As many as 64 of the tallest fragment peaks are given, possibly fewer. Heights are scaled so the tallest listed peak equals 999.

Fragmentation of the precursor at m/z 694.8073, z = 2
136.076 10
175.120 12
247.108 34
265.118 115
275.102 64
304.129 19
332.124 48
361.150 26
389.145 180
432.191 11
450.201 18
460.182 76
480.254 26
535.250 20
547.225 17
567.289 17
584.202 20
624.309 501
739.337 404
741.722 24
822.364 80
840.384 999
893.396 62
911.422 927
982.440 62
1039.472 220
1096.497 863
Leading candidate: EYGGAATDGSSAFR
Estimated confidence: 99%
Modifications: none | Elemental formula: C58H85N17O23 | Calculated monoisotopic mass: 1387.6004 Da | Error: -0.3 ppm | Bond coverage: 10 of 13 | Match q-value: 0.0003 | From protein: Extracellular nuclease (CMN_00751, A0AAI9EJP9) | Location: 590-603 | Taxon: Clavibacter nebraskensis | Neutral mass: 1387.600 Da
Fragment ions:
* 136.076 = imm(Y)
* 175.120 = y1
* 265.118 = a2
* 275.102 = b2-H2O
* 332.124 = b3-H2O
* 389.145 = b4-H2O
* 460.182 = b5-H2O
* 480.254 = y4
* 567.289 = y5
* 624.309 = y6
* 739.337 = y7
* 822.364 = y8-H2O
* 840.384 = y8
* 893.396 = y9-H2O
* 911.422 = y9
* 982.440 = y10
* 1039.472 = y11
* 1096.497 = y12

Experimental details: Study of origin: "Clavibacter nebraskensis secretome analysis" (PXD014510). The origin of the sample is Clavibacter nebraskensis NCPPB 2581. Recorded for this sample: material: bacterial secretome; strain: DOAB232 (weakly aggressive); medium: tomato xylem sap (non-host). Protein digestion was performed with trypsin. The mass spectrometer used for acquisition was Q Exactive.